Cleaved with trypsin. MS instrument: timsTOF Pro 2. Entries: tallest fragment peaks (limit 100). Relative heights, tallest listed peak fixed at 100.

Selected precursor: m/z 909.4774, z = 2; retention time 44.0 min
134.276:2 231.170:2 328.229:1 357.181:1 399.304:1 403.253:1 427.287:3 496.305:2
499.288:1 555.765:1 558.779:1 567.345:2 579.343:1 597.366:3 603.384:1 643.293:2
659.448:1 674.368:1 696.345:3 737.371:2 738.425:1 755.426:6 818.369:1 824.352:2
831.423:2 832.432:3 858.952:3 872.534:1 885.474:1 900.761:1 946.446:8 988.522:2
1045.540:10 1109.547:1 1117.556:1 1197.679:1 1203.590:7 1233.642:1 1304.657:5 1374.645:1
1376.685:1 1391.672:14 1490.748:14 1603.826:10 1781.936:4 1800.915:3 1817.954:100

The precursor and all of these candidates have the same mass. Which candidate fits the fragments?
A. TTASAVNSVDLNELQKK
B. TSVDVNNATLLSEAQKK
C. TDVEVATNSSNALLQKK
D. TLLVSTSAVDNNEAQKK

D

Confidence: high, 99%
Labelled peaks: 328.229 -> b(3) | 427.287 -> b(4) | 496.305 -> b(5)-H2O | 558.779 -> y(10)++ | 597.366 -> b(6)-H2O | 696.345 -> y(13)++ | 737.371 -> y(14)-NH3++ | 755.426 -> b(8)-H2O | 831.423 -> y(7) | 858.952 -> y(16)++ | 946.446 -> y(8) | 1045.540 -> y(9) | 1203.590 -> y(11) | 1304.657 -> y(12) | 1374.645 -> y(13)-NH3 | 1391.672 -> y(13) | 1490.748 -> y(14) | 1603.826 -> y(15) | 1817.954 -> parent